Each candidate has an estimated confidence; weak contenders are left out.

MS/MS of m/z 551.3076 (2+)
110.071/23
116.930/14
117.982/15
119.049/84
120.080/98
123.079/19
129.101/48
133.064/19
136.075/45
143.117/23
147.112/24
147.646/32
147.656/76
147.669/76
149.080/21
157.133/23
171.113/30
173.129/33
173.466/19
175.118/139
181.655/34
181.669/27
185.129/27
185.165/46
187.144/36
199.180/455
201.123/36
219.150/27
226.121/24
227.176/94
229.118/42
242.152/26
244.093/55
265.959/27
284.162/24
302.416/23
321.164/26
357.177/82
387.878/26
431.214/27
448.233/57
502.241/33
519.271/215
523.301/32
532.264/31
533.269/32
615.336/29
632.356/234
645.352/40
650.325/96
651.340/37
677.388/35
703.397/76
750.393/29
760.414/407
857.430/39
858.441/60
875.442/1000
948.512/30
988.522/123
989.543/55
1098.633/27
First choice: LLDGALAC[+57.0215]LR, probability 0.99
Calculated mass: 1100.6012 Da; Explained intensity: 67%; Bond coverage: 8 of 9; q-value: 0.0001; Organism: Mycobacterium tuberculosis; Order taken from the database: C8-L9
Labelled peaks:
| m/z | ion |
|---|---|
| 157.133 | int. AL-CO |
| 175.118 | y1+ |
| 185.129 | int. AL |
| 199.180 | a2+ |
| 201.123 | int. LD-CO |
| 227.176 | b2+ |
| 229.118 | int. LD |
| 242.152 | int. GAL |
| 244.093 | int. DGA |
| 357.177 | int. LDGA |
| 448.233 | y3+ |
| 502.241 | y4-NH3+ |
| 519.271 | y4+ |
| 632.356 | y5+ |
| 703.397 | y6+ |
| 760.414 | y7+ |
| 857.430 | y8-H2O+ |
| 875.442 | y8+ |
| 988.522 | y9+ |

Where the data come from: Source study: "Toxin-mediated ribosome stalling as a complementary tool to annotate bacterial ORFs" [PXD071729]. The sample originates from Mycobacterium tuberculosis H37Rv. Proteins were subjected to digestion with trypsin. Instrument of acquisition: Orbitrap Eclipse.